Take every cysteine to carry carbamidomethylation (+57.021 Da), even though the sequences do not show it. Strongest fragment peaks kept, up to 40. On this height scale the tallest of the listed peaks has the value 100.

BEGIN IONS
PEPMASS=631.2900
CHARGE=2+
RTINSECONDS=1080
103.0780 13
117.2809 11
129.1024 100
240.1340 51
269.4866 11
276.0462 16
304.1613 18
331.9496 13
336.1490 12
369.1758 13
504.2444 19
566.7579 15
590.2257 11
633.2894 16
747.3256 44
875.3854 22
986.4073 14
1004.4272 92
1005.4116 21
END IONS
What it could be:
#1 EKEQNEAEER, good, 90%
PTMs: none
Elemental formula: C49H80N16O23
Cleavages seen: 6 of 9
Neutral mass: 1260.565 Da
Order not fixed by the main ion series: E1-K2, A7-E8, E9-R10
Ion assignments: y8 at 1004.4272, b2-H2O at 240.1340, y6 at 747.3256, y7 at 875.3854, y4 at 504.2444, y2 at 304.1613, y5 at 633.2894, y8-H2O at 986.4073, b3-H2O at 369.1758

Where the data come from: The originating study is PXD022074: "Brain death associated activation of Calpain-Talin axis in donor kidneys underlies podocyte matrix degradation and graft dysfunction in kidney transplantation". The analysed material came from Homo sapiens. The study asks whether proteolytic degradation of podocyte cytoskeletal proteins in kidneys donated after brain death relates to post-transplant graft dysfunction. Pooled donor kidney biopsies from suboptimal and good outcome groups were separated by SDS-PAGE, and gel lanes were cut into slices for protein topography and migration analysis (PROTOMAP). Each pool was run in two aliquot lanes. Sample details: run type: fraction series; material: kidney cortex biopsy, pooled; fraction: gel slice 04. Protease: trypsin. For these measurements the instrument was Q Exactive HF.